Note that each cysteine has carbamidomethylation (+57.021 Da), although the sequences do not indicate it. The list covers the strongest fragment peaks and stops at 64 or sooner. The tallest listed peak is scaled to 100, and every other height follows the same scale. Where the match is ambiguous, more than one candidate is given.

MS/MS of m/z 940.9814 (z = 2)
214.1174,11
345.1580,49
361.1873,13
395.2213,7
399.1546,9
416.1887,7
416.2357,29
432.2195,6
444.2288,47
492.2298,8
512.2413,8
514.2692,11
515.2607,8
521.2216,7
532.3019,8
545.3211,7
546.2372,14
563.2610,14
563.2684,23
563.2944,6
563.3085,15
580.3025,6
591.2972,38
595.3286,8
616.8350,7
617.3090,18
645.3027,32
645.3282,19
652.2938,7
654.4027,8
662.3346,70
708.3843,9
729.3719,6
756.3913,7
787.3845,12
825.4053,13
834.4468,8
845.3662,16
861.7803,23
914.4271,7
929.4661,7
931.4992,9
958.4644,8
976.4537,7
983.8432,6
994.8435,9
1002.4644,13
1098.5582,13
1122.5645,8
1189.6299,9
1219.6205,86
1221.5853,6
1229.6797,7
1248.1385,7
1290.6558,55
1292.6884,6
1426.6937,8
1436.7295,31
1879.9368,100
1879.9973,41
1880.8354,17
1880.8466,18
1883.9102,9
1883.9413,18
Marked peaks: b3 345.1580, internal NVF 361.1873, b4 444.2288, internal Q(deam)DIY 521.2216, y5 545.3211, b5 591.2972, b6-NH3 645.3027, b6 662.3346, y6 708.3843, y10 1122.5645, y11 1219.6205, y12 1290.6558
Plausible peptides:
  MVNVFAPGQ(deam)DIYSTIPK [75%]
  anything else [25%]
Measured neutral mass: 1879.948 Da

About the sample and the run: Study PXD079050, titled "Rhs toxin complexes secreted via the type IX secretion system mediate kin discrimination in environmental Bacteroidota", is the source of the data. The analysed material came from Chryseobacterium nematophagum. Recorded for this sample: material: culture supernatant (secreted proteins); time: overnight culture; extract: TCA precipitation. Protein cleavage by trypsin. Analysis was carried out on timsTOF HT.